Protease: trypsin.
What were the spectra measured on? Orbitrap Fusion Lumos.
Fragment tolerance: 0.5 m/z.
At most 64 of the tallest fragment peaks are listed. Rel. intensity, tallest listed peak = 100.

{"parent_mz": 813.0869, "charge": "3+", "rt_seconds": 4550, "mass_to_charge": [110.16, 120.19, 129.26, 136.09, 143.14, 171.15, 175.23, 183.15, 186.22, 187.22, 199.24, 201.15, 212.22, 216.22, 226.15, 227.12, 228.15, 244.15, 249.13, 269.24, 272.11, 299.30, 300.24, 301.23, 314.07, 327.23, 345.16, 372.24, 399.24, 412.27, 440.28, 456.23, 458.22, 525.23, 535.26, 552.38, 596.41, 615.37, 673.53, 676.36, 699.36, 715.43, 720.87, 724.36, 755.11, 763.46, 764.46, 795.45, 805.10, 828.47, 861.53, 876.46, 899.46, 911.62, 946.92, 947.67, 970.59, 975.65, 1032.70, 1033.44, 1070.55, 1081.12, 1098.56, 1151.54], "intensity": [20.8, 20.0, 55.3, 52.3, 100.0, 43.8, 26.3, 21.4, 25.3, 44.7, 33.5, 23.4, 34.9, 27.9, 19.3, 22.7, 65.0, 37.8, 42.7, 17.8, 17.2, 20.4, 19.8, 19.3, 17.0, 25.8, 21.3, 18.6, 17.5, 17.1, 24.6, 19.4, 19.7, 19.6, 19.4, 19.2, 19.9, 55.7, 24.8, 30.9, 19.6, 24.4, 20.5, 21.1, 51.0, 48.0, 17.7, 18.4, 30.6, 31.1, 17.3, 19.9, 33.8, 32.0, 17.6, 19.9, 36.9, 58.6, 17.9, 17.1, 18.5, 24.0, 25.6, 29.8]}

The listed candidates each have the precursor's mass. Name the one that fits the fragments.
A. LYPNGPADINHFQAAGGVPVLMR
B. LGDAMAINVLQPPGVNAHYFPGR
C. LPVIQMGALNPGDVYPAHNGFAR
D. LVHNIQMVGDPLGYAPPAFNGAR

Answer: A, LYPNGPADINHFQAAGGVPVLMR. The b and y ion matches total 13 for A, 3 for B, 2 for C and 2 for D.

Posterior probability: 99%
Ions assigned:
975.65	y19++
615.37	y5
136.09	imm Y
249.13	a2
970.59	y10
899.46	y9
828.47	y8 or b8
805.10	b15++ or y15++
175.23	y1
1098.56	y11
1081.12	y21++
110.16	imm H
120.19	imm F
1032.70	y20++
946.92	y18++